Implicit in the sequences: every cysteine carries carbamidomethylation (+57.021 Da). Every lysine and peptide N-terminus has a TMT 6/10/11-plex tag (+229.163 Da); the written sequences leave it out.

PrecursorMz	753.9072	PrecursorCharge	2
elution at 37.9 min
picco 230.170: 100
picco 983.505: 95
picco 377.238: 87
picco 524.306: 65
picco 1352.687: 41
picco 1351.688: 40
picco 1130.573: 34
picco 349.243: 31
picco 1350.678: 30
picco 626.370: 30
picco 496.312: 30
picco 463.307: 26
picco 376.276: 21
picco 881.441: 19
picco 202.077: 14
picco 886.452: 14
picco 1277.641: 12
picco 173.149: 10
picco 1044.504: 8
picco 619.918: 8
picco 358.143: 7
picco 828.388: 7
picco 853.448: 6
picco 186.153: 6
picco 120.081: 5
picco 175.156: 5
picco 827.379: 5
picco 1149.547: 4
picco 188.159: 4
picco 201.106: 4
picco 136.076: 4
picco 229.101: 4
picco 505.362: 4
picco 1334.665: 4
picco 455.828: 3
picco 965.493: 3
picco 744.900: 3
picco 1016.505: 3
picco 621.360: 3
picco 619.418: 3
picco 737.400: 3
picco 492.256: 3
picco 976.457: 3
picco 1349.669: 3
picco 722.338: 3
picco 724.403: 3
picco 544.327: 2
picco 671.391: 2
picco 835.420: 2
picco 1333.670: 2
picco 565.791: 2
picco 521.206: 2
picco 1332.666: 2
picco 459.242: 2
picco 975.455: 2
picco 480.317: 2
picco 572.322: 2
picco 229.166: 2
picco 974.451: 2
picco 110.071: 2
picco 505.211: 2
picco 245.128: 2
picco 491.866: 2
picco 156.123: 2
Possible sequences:
1) FFPMEYSK | 0.98
Formula: C67[13C]8H109N11[15N]2O17S | Monoisotopic mass: 1505.7994 Da | Precursor error: +0.3 ppm | Matched intensity: 72% | Cleavages seen: 6 of 7 | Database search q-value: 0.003 | Measured neutral mass: 1505.800 Da | Order not shown by the fragments: M4-E5
Peak labels:
picco 230.170: 100 cleaved tag
picco 983.505: 95 y6
picco 377.238: 87 b1
picco 524.306: 65 b2
picco 1352.687: 41 unassigned
picco 1351.688: 40 unassigned
picco 1130.573: 34 y7
picco 349.243: 31 a1
picco 1350.678: 30 unassigned
picco 626.370: 30 y3
picco 496.312: 30 a2
picco 463.307: 26 y2
picco 376.276: 21 y1
picco 881.441: 19 b5
picco 202.077: 14 unassigned
picco 886.452: 14 y5
picco 1277.641: 12 unassigned
picco 173.149: 10 unassigned
picco 1044.504: 8 b6
picco 619.918: 8 unassigned
picco 358.143: 7 internal PME
picco 828.388: 7 unassigned
picco 853.448: 6 a5
picco 186.153: 6 unassigned
picco 120.081: 5 F immonium
picco 175.156: 5 unassigned
picco 827.379: 5 unassigned
picco 1149.547: 4 unassigned
picco 188.159: 4 unassigned
picco 201.106: 4 internal PM-CO
picco 136.076: 4 Y immonium
picco 229.101: 4 internal PM
picco 505.362: 4 unassigned
picco 1334.665: 4 unassigned
picco 455.828: 3 unassigned
picco 965.493: 3 y6-H2O
picco 744.900: 3 precursor-H2O 2+
picco 1016.505: 3 a6
picco 621.360: 3 b3
picco 619.418: 3 unassigned
picco 737.400: 3 y4-H2O
picco 492.256: 3 y6 2+
picco 976.457: 3 unassigned
picco 1349.669: 3 unassigned
picco 722.338: 3 unassigned
picco 724.403: 3 unassigned
picco 544.327: 2 unassigned
picco 671.391: 2 unassigned
picco 835.420: 2 unassigned
picco 1333.670: 2 unassigned
picco 565.791: 2 y7 2+
picco 521.206: 2 internal PMEY
picco 1332.666: 2 unassigned
picco 459.242: 2 unassigned
picco 975.455: 2 unassigned
picco 480.317: 2 unassigned
picco 572.322: 2 unassigned
picco 229.166: 2 unassigned
picco 974.451: 2 unassigned
picco 110.071: 2 unassigned
picco 505.211: 2 internal FPME
picco 245.128: 2 internal FP
picco 491.866: 2 unassigned
picco 156.123: 2 unassigned

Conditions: The sample was sourced from Chryseobacterium sp. P567. Recorded for this sample: strain: WX1; material: cells; time: 24 h; medium: doxycycline degradation medium. Peptides were generated by digestion with trypsin. The peptide ions were fragmented by HCD; the mass spectrometer was Orbitrap Exploris 480.